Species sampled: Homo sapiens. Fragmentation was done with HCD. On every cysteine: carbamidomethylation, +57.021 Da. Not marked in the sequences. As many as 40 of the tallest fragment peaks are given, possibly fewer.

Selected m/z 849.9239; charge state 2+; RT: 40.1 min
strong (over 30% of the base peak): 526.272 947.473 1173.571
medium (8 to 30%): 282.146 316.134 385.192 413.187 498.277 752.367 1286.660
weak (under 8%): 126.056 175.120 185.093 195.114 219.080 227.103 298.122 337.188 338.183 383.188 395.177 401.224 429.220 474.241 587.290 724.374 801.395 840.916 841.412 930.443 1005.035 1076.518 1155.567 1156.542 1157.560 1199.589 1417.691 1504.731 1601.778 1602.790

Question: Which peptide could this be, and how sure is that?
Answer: PPSMLPEPGYNINNR
Match confidence: near certain

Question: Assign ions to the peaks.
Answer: 175.120 -> y1 | 185.093 -> int(PS) | 195.114 -> b2 | 219.080 -> int(SM) | 227.103 -> int(PE) | 282.146 -> b3 | 298.122 -> int(PSM-H2O) | 316.134 -> int(PSM) | 385.192 -> a4 | 395.177 -> b4-H2O | 413.187 -> b4 | 429.220 -> int(PSML) | 474.241 -> y8^2 | 498.277 -> y4-H2O | 526.272 -> b5 | 587.290 -> y10^2 | 724.374 -> a7 | 752.367 -> b7 | 801.395 -> y14^2 | 840.916 -> precursor-H2O^2 | 841.412 -> precursor-NH3^2 | 930.443 -> y8-NH3 | 947.473 -> y8 | 1076.518 -> y9 | 1155.567 -> y10-H2O | 1156.542 -> y10-NH3 | 1173.571 -> y10 | 1286.660 -> y11 | 1417.691 -> y12 | 1504.731 -> y13 | 1601.778 -> y14 | 1602.790 -> y14 iso1

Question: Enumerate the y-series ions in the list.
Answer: y1, y8, y9, y10, y11, y12, y13 and y14.